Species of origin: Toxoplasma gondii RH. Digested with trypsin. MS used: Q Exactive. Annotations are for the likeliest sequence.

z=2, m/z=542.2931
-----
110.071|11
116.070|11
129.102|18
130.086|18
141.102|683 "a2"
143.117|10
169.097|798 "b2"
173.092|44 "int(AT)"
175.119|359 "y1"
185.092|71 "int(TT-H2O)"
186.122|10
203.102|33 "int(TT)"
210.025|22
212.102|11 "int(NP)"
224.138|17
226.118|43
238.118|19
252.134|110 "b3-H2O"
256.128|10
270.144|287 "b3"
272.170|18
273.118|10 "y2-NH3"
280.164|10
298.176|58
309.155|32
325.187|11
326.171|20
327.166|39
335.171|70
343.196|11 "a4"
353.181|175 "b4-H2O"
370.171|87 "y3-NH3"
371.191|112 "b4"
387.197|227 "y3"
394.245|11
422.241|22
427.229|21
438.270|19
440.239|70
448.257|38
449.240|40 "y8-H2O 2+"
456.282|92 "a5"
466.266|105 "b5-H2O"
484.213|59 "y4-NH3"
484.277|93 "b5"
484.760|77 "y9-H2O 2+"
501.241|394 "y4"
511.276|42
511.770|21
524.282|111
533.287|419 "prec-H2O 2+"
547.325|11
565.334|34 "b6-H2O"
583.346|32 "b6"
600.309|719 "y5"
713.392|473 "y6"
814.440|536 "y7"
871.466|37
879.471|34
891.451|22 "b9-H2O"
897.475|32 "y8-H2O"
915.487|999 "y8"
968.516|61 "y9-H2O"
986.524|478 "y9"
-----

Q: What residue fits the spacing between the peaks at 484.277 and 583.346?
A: The peaks are 99.069 apart, matching valine (V) with residue mass 99.068.

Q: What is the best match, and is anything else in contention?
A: PATTLVNPDR (0.99)